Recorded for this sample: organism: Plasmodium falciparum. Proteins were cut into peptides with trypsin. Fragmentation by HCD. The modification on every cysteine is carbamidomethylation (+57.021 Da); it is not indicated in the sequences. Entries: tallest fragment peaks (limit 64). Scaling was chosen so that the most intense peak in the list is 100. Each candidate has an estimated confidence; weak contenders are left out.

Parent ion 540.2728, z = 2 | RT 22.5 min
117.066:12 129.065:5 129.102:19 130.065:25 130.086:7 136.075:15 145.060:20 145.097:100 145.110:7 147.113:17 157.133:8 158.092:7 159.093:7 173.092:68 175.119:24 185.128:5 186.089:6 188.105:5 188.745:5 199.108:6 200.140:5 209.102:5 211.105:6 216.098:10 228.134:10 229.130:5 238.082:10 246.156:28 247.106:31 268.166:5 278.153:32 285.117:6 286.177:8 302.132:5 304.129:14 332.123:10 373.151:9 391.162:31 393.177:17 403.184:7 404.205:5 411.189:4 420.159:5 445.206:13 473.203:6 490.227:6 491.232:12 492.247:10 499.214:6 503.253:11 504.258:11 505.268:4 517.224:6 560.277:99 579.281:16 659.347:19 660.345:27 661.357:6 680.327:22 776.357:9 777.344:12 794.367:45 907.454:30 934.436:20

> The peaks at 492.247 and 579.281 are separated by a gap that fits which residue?
A difference of 87.034 is observed; it matches serine (S), residue mass 87.032.

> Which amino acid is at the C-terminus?
K (lysine).

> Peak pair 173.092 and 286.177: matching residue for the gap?
Measured gap 113.085 versus residue mass 113.084: a match to leucine or isoleucine (L/I).

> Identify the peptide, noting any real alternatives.
TALNTSVDMK (prob. 99%)

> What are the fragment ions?
129.102 -> y1-H2O | 130.086 -> y1-NH3 | 145.097 -> a2 | 147.113 -> y1 | 173.092 -> b2 | 268.166 -> b3-H2O | 278.153 -> y2 | 286.177 -> b3 | 302.132 -> int SVD | 393.177 -> y3 | 403.184 -> int TSVD | 492.247 -> y4 | 579.281 -> y5 | 680.327 -> y6 | 776.357 -> y7-H2O | 777.344 -> y7-NH3 | 794.367 -> y7 | 907.454 -> y8

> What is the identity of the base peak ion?
Identity of m/z 145.097: a2 - the first 2 residues (TA), charge 1+, minus CO.

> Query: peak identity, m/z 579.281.
What appears at m/z 579.281 is y5, namely the last 5 residues (SVDMK), charge 1+.

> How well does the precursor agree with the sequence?
The mass error is -1.7 ppm, as the calculated m/z is 540.2737.